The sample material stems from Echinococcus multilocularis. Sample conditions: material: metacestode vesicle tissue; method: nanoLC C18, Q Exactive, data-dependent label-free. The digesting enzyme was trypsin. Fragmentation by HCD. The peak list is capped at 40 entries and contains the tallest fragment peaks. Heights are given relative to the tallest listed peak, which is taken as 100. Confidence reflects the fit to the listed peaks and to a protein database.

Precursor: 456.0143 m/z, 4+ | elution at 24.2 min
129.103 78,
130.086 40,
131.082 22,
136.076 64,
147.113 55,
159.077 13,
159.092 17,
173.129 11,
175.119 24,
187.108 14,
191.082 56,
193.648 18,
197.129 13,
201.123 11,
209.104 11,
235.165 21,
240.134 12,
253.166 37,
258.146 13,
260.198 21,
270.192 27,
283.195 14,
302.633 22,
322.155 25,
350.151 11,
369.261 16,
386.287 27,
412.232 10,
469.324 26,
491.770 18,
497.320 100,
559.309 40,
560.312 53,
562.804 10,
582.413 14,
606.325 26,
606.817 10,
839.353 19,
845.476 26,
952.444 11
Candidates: {"IRVQISAAHSQEQIIK": "99%"}
Chemical formula: C79H137N25O24 | Explained intensity: 46% | Bonds covered: 9 of 15 | Source protein: 2 amino 3 ketobutyrate coenzyme A ligase (EmuJ_000107200, A0A087VY86) | Protein positions: 390-405 | Protein's organism: Echinococcus multilocularis | Residues the ladder does not order: I1-R2, S10-I14
Annotation: b4 at 497.32, y1-H2O at 129.10, y1 at 147.11, y1-NH3 at 130.09, b2-NH3 at 253.17, b2 at 270.19, a4 at 469.32, y11++ at 606.33, y7 at 845.48, y2 at 260.20, y8++ at 491.77, b3 at 369.26, y10++ at 562.80